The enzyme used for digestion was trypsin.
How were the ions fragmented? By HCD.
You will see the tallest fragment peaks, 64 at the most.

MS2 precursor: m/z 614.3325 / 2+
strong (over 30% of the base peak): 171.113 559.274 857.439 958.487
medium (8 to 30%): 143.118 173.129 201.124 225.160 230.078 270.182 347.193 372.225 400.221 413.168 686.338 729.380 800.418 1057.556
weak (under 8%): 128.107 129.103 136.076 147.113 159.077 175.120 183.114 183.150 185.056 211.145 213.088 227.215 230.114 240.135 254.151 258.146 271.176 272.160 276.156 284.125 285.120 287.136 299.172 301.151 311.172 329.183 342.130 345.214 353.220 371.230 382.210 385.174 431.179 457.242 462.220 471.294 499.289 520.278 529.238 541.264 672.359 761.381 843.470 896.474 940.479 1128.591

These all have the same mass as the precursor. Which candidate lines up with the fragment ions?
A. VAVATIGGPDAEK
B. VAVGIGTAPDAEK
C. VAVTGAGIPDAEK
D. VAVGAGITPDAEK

Answer C: VAVTGAGIPDAEK. b and y ion matches: 10 for A, 10 for B, 16 for C and 10 for D.

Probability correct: 99%
Explained peaks: 147.113: y1, 276.156: y2, 347.193: y3, 462.220: y4, 559.274: y5, 672.359: y6, 729.380: y7, 800.418: y8, 857.439: y9, 958.487: y10, 1057.556: y11, 1128.591: y12, 171.113: b2, 270.182: b3, 371.230: b4, 499.289: b6, 129.103: y1-H2O, 258.146: y2-H2O, 329.183: y3-H2O, 541.264: y5-H2O, 940.479: y10-H2O, 520.278: y11-H2O++, 353.220: b4-H2O, 143.118: a2, 471.294: a6, 159.077: internal TG, 173.129: internal VT-CO, 183.114: internal VT-H2O, 183.150: internal IP-CO, 201.124: internal VT, 211.145: internal IP, 213.088: internal PD, 230.114: internal TGA, 254.151: internal AVT-H2O, 272.160: internal AVT, 284.125: internal PDA, 287.136: internal TGAG, 299.172: internal GAGI, 413.168: internal PDAE